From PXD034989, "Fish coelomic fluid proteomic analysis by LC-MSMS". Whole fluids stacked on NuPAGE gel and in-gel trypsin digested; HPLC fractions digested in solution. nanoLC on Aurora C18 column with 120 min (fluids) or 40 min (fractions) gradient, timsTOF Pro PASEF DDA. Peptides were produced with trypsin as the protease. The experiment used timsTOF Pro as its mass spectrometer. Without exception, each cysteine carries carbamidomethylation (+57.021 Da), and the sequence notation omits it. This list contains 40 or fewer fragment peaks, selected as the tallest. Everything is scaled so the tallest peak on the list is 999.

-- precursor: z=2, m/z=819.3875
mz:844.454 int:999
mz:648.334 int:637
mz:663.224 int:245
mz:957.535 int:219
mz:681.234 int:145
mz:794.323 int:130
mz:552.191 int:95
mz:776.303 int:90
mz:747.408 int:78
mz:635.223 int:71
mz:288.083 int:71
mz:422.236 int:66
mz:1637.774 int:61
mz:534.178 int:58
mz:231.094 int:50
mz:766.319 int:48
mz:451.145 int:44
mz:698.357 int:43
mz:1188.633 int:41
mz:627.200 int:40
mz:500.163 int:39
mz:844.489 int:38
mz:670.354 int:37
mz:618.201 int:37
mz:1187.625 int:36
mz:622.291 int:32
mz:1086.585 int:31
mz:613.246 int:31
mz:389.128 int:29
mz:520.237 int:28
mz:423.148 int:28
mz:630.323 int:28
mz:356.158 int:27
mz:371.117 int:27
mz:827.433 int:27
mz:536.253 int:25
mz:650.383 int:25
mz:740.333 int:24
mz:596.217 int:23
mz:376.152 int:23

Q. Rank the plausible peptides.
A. DGDYTEIPVPEQFK
ID confidence: 99%
Runners-up: none

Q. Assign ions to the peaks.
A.
- 422.236: y3
- 648.334: y5
- 747.408: y6
- 844.454: y7
- 957.535: y8
- 1086.585: y9
- 1187.625: y10
- 288.083: b3
- 451.145: b4
- 552.191: b5
- 681.234: b6
- 794.323: b7
- 630.323: y5-18
- 827.433: y7-17
- 534.178: b5-18
- 663.224: b6-18
- 776.303: b7-18
- 423.148: a4
- 766.319: a7
- 1637.774: prec
- 1188.633: y10 isotope